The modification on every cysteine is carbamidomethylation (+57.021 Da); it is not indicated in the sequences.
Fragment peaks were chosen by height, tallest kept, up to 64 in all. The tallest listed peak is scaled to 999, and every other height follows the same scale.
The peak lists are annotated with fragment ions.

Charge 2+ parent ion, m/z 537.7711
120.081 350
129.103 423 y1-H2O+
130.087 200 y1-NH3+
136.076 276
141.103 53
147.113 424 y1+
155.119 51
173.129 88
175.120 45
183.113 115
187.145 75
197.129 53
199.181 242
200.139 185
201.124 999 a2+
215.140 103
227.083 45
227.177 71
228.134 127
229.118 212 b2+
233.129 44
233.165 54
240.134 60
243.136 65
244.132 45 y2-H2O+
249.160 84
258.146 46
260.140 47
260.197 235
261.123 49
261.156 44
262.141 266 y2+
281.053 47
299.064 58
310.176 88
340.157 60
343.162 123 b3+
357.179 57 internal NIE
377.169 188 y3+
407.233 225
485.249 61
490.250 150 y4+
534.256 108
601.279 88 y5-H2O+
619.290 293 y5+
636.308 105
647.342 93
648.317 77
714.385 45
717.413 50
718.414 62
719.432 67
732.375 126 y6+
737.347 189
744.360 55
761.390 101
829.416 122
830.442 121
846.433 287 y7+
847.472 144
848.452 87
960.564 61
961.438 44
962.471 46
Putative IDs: {"DLNIEIDDK": "99%"}
Chemical formula: C45H75N11O19
Calculated mass: 1073.5241 Da
Intensity explained: 45%
Bonds covered: 7 of 8
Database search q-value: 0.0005

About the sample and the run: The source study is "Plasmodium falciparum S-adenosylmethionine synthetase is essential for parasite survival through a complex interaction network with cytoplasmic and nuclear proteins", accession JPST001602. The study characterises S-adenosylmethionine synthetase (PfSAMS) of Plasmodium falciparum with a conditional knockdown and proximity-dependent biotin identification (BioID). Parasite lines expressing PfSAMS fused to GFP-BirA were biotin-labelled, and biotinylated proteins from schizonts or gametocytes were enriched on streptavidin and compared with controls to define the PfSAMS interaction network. Protein digestion was performed with trypsin. The fragments were produced by HCD.